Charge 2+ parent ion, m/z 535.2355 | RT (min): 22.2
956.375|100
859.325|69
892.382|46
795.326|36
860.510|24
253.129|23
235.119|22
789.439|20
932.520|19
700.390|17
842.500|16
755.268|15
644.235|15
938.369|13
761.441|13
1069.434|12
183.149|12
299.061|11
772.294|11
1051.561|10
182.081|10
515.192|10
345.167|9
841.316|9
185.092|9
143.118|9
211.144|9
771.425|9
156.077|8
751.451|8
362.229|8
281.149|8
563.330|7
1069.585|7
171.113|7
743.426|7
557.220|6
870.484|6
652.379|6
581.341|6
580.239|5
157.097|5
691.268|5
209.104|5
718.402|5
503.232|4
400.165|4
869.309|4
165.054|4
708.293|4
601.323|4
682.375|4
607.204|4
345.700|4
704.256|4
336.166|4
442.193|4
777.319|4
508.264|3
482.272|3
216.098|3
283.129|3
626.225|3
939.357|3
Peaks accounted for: y(1) +H (156.077), y(2) +P (253.129), y(3) +M(+15.99) (400.165), y(4) +D (515.192), y(5) +E (644.235), y(6) +Q (772.294), y(7) +S (859.325), y(8) +P (956.375), b(2) +LP (211.144), y(2)-H2O (235.119), y(3)-CH4SO (336.166), y(5)-CH4SO (580.239), y(5)-H2O (626.225), y(6)-CH4SO (708.293), y(6)-NH3 (755.268), y(7)-CH4SO (795.326), y(7)-H2O (841.316), y(8)-CH4SO (892.382), y(8)-H2O (938.369), y(8)-NH3 (939.357), a(2) (183.149), precursor-CH4SO²⁺ (503.232), PS-CO internal (157.097), PS internal (185.092), SQ internal (216.098), PSQE internal (442.193), PSQED internal (557.220), PSQEDM(+15.99) internal (704.256)
Peptide matches:
  LPSQEDM(+15.99)PH - near certain, 99%
Monoisotopic mass: 1068.4546 Da | Share of listed intensity explained: 61% | Protein: Lysosomal-associated transmembrane protein 5 (LAPTM5, Q13571) | Position in protein: 173-181 | Order not fixed by the main ion series: none

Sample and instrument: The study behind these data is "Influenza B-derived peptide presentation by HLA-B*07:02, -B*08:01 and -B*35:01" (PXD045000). The sample was obtained from Homo sapiens. No protease digestion was performed before the peptides were measured. Instrument | Q Exactive.